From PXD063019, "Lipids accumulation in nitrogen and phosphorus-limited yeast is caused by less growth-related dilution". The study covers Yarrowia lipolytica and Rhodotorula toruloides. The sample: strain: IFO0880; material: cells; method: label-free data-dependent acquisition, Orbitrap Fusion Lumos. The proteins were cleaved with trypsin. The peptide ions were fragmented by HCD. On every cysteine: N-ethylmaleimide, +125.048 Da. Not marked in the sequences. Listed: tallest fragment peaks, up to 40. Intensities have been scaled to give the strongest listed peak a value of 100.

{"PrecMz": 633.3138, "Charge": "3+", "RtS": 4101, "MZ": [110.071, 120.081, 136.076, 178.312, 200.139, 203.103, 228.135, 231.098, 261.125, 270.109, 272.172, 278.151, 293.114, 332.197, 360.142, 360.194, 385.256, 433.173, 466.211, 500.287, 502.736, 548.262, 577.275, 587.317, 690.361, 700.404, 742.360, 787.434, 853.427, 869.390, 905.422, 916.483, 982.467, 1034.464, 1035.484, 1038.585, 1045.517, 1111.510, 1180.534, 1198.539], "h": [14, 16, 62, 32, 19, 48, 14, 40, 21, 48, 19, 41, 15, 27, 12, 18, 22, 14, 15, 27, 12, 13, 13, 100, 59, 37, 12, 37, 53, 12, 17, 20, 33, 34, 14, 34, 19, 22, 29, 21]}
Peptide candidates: {"FRADSLYEESLSDLPR": 0.99}
Modifications: none | Chemical formula: C83H128N22O29 | Calculated monoisotopic mass: 1896.9218 Da | Intensity explained: 54% | Bond coverage: 10 of 15 | Neutral mass: 1896.920 Da
Peak assignments:
587.317	y5
136.076	immonium Y
690.361	b6
853.427	b7
787.434	y7
700.404	y6
982.467	b8
1180.534	b10-H2O
500.287	y4
1111.510	b9
385.256	y3
1198.539	b10
916.483	y8
272.172	y2
1045.517	y9
120.081	immonium F
293.114	int(YE)
577.275	b5